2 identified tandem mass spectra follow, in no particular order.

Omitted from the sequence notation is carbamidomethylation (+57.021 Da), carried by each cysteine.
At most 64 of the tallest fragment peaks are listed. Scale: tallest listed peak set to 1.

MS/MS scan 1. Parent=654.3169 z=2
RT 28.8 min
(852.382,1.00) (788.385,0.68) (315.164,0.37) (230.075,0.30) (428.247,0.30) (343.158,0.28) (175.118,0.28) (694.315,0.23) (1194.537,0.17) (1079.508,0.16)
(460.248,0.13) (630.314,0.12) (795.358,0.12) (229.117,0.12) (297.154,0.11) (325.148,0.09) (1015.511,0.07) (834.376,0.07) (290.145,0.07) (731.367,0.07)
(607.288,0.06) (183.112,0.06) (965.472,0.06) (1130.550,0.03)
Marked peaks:
| m/z | ion |
|---|---|
| 175.118 | y1 |
| 290.145 | y2 |
| 460.248 | y4 |
| 607.288 | y5 |
| 694.315 | y6 |
| 795.358 | y7 |
| 852.382 | y8 |
| 965.472 | y9 |
| 1079.508 | y11 |
| 1194.537 | y12 |
| 229.117 | b2 |
| 343.158 | b4 |
| 630.314 | y6-CH4SO |
| 731.367 | y7-CH4SO |
| 788.385 | y8-CH4SO |
| 834.376 | y8-H2O |
| 1015.511 | y11-CH4SO |
| 325.148 | b4-H2O |
| 315.164 | a4 |
| 230.075 | internal-N[Deamidated]GG |
Peptide: LN[Deamidated]GGLGTSM[Oxidation]GLDR 99%
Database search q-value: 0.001; Precursor neutral mass: 1306.619 Da

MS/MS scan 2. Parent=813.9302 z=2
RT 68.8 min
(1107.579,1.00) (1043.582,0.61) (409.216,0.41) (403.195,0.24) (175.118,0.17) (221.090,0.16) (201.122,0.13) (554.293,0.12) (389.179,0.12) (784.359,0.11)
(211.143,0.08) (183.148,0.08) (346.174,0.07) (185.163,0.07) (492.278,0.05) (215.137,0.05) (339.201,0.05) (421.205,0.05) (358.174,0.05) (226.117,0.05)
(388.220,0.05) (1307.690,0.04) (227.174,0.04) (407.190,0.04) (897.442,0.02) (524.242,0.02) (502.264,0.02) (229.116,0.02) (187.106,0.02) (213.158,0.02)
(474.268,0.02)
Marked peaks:
| m/z | ion |
|---|---|
| 175.118 | y1 |
| 409.216 | y3 |
| 524.242 | y4 |
| 784.359 | y6 |
| 897.442 | y7 |
| 1107.579 | y9 |
| 554.293 | y9++ |
| 1307.690 | y11 |
| 221.090 | b2 |
| 407.190 | b4 |
| 1043.582 | y9-CH4SO |
| 389.179 | b4-H2O |
| 502.264 | b5-H2O |
| 183.148 | internal-LP-CO |
| 187.106 | internal-VS |
| 201.122 | internal-SL |
| 211.143 | internal-LP |
| 227.174 | internal-LI |
Peptide: YGVSLPLILM[Oxidation]N[Deamidated]SFR 98%
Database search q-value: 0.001; Precursor neutral mass: 1625.846 Da

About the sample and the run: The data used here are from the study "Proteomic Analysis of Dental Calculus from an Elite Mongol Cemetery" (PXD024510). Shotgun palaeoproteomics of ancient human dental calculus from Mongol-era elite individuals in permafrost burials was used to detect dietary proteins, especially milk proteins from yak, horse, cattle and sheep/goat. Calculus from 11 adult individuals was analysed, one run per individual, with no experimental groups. Dental calculus demineralised and proteins extracted by SP3 modified for calculus, trypsin digestion; nanoLC on C18 HSS T3 column, Q Exactive or Q Exactive HF, data-dependent top-12 HCD. Sample details: organism: Homo sapiens; material: dental calculus (archaeological); extract: SP3 protein extraction, trypsin digest. Cleaved with trypsin.